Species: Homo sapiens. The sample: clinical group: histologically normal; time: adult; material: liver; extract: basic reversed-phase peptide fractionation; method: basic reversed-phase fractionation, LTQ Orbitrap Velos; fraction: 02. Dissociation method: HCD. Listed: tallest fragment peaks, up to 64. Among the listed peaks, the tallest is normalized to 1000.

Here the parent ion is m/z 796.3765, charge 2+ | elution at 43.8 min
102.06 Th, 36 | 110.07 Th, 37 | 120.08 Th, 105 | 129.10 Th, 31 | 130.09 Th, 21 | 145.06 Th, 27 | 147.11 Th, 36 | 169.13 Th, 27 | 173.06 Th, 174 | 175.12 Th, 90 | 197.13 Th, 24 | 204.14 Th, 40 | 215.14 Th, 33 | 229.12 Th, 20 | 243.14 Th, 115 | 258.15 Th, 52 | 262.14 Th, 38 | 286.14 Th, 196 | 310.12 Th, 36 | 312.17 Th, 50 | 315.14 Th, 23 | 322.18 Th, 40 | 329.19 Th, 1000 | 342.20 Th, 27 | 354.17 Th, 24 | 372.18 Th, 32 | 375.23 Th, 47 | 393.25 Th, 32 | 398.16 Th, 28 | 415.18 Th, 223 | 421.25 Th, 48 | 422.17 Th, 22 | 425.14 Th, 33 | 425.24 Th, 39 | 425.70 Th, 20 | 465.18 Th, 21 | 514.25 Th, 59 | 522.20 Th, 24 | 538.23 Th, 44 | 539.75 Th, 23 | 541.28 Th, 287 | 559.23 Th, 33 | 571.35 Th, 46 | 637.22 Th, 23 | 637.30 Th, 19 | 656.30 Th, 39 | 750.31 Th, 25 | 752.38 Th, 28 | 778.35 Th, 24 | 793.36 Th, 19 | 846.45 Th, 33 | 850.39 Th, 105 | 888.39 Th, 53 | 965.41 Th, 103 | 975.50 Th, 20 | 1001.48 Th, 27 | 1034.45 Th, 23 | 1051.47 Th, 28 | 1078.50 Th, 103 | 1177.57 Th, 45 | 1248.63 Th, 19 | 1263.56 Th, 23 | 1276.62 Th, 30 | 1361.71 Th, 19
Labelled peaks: 102.06 imm(E) | 110.07 imm(H) | 145.06 a1+ | 173.06 b1+ | 175.12 y1+ | 215.14 int(LE-CO) | 229.12 int(EV) | 243.14 int(LE) | 258.15 a2+ | 286.14 b2+ | 310.12 int(DGH) | 312.17 y3-NH3+ | 329.19 y3+ | 342.20 int(LEV) | 415.18 b3+ | 425.14 int(DGHD) | 425.70 y8++ | 465.18 int(HDPD) | 514.25 b4+ | 539.75 y10++ | 541.28 y5+ | 656.30 y6+ | 793.36 y7+ | 850.39 y8+ | 965.41 y9+ | 1051.47 b9+ | 1078.50 y10+ | 1177.57 y11+ | 1263.56 b11+
Match: [Carbamyl]-ELEVLDGHDPDPGR
P(correct): 0.99
Other possibilities: nothing close
Precursor mass error: +6.9 ppm